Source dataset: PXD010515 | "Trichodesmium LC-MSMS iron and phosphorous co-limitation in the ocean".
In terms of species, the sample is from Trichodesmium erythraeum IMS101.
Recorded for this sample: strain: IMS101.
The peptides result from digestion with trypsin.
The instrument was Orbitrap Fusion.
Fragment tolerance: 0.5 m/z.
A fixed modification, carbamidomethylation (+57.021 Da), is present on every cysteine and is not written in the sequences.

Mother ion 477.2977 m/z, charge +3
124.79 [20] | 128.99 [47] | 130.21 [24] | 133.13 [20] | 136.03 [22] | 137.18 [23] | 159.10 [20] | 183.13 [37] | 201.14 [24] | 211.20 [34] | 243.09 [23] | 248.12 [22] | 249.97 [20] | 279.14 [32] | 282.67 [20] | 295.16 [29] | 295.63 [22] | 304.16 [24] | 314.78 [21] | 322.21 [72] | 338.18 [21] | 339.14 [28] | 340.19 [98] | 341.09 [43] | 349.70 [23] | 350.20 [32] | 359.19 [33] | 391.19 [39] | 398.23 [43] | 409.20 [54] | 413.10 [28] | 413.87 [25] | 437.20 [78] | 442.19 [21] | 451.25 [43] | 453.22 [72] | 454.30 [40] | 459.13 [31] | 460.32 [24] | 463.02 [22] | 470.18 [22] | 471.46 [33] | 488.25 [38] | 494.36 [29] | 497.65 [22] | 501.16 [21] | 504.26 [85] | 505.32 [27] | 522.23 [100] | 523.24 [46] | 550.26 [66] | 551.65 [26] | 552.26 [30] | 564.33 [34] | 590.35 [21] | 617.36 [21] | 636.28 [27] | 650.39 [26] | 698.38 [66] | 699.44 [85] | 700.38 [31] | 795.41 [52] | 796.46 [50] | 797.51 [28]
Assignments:
ion	m/z
b5	522.23
b5-H2O	504.26
b3	322.21
y6	698.38
b4	409.20
y7	795.41
b5 isotope	523.24
y7^2+	398.23
b4-H2O	391.19
y4	488.25
y3	359.19
y6^2+	350.20
b5-H2O isotope	505.32
b3-H2O	304.16
b6-H2O	617.36
Ranking:
- AIHSLLPPIEIVK (confident, 99%)
PTMs: none; Calculated mass: 1428.8704 Da; Matched intensity: 31%; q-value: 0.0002; From protein: Mg-protoporphyrin IX chelatase (Tery_4967, Q10V43); Location: 55-67; Species: Trichodesmium erythraeum